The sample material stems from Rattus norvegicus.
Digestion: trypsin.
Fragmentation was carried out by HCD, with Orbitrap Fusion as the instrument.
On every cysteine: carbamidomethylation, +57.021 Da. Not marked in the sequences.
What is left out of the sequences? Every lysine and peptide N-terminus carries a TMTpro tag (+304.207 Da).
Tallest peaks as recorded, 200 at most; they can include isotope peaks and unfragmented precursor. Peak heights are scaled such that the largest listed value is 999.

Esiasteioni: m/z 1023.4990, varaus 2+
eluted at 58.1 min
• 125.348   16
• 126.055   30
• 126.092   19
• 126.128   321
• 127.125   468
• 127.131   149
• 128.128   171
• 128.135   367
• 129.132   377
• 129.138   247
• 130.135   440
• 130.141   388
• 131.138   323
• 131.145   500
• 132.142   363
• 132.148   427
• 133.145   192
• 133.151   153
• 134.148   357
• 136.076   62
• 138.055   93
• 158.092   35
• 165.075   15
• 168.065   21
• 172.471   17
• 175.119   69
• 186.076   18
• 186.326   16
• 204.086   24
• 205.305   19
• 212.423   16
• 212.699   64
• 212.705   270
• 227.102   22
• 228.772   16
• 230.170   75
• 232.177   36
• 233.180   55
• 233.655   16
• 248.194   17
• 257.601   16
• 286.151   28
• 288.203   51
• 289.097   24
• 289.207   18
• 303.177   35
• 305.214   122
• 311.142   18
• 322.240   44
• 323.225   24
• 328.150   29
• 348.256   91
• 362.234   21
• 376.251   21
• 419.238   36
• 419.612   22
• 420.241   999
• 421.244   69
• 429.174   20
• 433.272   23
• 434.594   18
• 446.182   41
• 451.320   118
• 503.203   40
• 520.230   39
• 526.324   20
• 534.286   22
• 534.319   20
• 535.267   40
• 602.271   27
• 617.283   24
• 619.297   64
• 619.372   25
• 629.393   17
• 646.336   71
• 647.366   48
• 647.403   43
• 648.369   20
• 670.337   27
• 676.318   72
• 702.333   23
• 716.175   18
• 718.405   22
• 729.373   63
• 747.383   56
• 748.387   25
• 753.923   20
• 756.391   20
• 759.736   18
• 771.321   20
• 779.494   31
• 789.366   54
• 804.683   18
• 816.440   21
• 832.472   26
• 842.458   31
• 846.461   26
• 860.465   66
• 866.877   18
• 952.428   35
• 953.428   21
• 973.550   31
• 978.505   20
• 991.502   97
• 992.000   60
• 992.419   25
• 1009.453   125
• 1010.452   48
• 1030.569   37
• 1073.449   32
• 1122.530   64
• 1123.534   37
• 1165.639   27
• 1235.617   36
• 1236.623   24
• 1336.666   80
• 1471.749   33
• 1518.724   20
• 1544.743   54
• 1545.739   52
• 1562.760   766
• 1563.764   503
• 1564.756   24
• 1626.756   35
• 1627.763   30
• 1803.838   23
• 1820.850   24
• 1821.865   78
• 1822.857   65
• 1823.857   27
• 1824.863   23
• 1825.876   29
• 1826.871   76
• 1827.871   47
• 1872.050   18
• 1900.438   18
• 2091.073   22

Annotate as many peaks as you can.
175.12 = y1+ +R | 303.18 = y2+ +Q | 520.23 = y4+ +GC | 619.30 = y5+ +V | 1073.45 = y9+ | 1626.76 = y14+ | 420.24 = b1+ +D | 646.34 = b3+ +PE | 747.38 = b4+ +T | 860.47 = b5+ +L | 973.55 = b6+ +L | 1030.57 = b7+ +G | 158.09 = y1-NH3+ | 286.15 = y2-NH3+ | 446.18 = y3-NH3+ | 503.20 = y4-NH3+ | 602.27 = y5-NH3+ | 702.33 = y6-CH4SO+ | 789.37 = y7-CH4SO+ | 952.43 = y8-CH4SO+ | 1009.45 = y9-CH4SO+ | 1122.53 = y10-CH4SO+ | 1235.62 = y11-CH4SO+ | 1336.67 = y12-CH4SO+ | 1562.76 = y14-CH4SO+ | 729.37 = b4-H2O+ | 842.46 = b5-H2O+ | 832.47 = a5+ | 991.50 = precursor-CH4SO++ | 328.15 = internal PET | 136.08 = imm. Y | 305.21 = intact tag | 126.13 = reporter | 127.13 = reporter | 127.13 = reporter | 128.13 = reporter | 128.14 = reporter | 129.13 = reporter | 129.14 = reporter | 130.14 = reporter | 130.14 = reporter | 131.14 = reporter | 131.15 = reporter | 132.14 = reporter | 132.15 = reporter | 133.15 = reporter | 133.15 = reporter | 134.15 = reporter | 421.24 = b1+ isotope | 748.39 = b4+ isotope | 953.43 = y8-CH4SO+ isotope | 992.00 = precursor-CH4SO++ isotope | 1010.45 = y9-CH4SO+ isotope | 1123.53 = y10-CH4SO+ isotope | 1236.62 = y11-CH4SO+ isotope | 1563.76 = y14-CH4SO+ isotope | 1564.76 = y14-CH4SO+ 2nd isotope | 1627.76 = y14+ isotope

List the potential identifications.
1) DPETLLGYSM(+15.99)VGCQR [high]

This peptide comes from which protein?
Fatty acid synthase (Fasn, P12785), residues 123 to 137.

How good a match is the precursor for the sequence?
Referenced to the computed m/z of 1023.5014, the error is -2.3 ppm.